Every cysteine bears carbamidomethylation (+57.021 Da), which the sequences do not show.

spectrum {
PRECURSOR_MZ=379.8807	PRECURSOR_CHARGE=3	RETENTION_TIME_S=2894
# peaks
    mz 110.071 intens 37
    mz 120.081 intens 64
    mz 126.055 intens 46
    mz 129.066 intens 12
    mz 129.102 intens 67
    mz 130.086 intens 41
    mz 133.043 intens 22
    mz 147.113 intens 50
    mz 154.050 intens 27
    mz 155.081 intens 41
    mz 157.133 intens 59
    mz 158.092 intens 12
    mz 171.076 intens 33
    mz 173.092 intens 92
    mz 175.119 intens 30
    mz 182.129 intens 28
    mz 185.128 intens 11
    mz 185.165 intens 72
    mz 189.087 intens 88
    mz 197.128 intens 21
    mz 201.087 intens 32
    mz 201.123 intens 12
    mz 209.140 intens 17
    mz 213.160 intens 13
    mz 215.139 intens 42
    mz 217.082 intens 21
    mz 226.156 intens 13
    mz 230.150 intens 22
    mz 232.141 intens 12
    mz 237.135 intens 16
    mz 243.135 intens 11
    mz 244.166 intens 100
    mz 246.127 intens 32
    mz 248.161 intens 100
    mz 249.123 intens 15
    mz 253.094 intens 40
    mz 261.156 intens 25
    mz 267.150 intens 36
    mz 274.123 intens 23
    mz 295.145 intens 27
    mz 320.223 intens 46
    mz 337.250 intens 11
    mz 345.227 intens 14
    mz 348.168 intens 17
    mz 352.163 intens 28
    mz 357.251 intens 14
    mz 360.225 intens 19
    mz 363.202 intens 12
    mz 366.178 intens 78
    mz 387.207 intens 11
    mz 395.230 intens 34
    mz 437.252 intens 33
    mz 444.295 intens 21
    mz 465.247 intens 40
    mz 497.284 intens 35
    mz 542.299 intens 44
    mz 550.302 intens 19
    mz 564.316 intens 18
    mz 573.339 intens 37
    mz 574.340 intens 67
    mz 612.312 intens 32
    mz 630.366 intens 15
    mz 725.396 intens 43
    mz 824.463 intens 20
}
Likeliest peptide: AEIVLDHVNK (confidence 99%)
PTMs: none; Monoisotopic mass: 1136.6190 Da; Share of listed intensity explained: 32%; Backbone bonds with an ion: 8 of 9; From protein: Trehalose import ATP-binding protein SugC (sugC, P9WQI3); Protein positions: 2-11; Neutral mass: 1136.620 Da; Order not fixed by the main ion series: A1-E2
Assigned peaks: 110.071 H immonium | 129.102 y1-H2O | 130.086 y1-NH3 | 147.113 y1 | 173.092 a2 | 201.087 b2 | 261.156 y2 | 352.163 internal DHV | 360.225 y3 | 363.202 y6 2+ | 366.178 internal LDH | 395.230 b4-H2O | 465.247 internal VLDH | 497.284 y4 | 612.312 y5 | 725.396 y6 | 824.463 y7

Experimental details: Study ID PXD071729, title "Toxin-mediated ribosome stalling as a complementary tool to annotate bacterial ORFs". The sample material stems from Mycobacterium tuberculosis H37Rv. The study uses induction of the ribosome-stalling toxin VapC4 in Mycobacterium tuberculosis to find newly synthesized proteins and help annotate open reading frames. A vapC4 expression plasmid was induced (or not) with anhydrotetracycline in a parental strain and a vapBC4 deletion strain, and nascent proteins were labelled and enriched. Protease used: trypsin. The experiment used Orbitrap Eclipse as its mass spectrometer.